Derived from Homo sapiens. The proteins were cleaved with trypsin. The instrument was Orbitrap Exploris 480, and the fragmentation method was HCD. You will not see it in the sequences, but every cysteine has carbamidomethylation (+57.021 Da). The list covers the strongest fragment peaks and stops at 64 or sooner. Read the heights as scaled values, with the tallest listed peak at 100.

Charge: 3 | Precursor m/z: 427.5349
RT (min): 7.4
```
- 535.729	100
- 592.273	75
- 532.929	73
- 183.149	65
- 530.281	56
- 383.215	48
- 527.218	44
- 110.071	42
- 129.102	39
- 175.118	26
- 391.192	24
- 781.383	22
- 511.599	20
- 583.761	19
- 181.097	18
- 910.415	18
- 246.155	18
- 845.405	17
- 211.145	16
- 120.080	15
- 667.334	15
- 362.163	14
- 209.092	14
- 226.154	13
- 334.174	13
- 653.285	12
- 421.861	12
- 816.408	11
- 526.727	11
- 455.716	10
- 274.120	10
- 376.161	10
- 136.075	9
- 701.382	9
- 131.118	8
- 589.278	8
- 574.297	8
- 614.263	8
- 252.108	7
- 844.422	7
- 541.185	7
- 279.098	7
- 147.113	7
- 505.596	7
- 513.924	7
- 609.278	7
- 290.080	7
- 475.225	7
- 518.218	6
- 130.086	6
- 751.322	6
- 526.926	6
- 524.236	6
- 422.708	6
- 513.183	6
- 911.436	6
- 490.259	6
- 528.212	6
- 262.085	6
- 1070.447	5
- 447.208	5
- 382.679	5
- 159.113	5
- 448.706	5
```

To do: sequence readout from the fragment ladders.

Since the precursor at m/z 427.5349 has charge 3+, its neutral mass is 1279.583 Da.

y-ion ladder, read starting at the C-terminus, from H2O plus a proton (19.018):
y1 175.118: +156.100 = R
y2 246.155: +71.037 = A
y3 383.215: +137.060 = H
y4 530.281: +147.066 = F
y5 667.334: +137.053 = H
y6 781.383: +114.049 = N
y7 910.415: +129.032 = E
y8 1070.447: +160.032 = C(+57.02)
Remainder from the last y ion to MH+: 210.14 = a mass that would fit L/I + P

With a proton (1.007) as the starting point, the b ladder from the N-terminus reads:
b2 211.145: +210.138 = a mass that would fit L/I + P
b 614.263: +403.118 = a stretch that the mass alone does not identify
b 751.322: +137.059 = H

From these steps alone: (210.138 Da)CENHFHAR.

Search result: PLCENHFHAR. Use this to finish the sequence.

Gap 210.138 -> PL (210.137)
Peptide mass: 1279.588 Da (calculated).

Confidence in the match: confident
What each peak is:
- 110.071: imm(H)
- 120.080: imm(F)
- 175.118: y1+
- 183.149: a2+
- 211.145: b2+
- 246.155: y2+
- 252.108: internal NH
- 262.085: internal CE-CO
- 274.120: internal LC
- 290.080: internal CE
- 334.174: y5++
- 376.161: b6++
- 382.679: y6-NH3++
- 383.215: y3+
- 391.192: y6++
- 421.861: parent-NH3+++
- 447.208: y7-NH3++
- 455.716: y7++
- 518.218: b8++
- 526.727: y8-H2O++
- 527.218: y8-NH3++
- 530.281: y4+
- 535.729: y8++
- 583.761: y9-NH3++
- 592.273: y9++
- 614.263: b5+
- 667.334: y5+
- 751.322: b6+
- 781.383: y6+
- 910.415: y7+
- 1070.447: y8+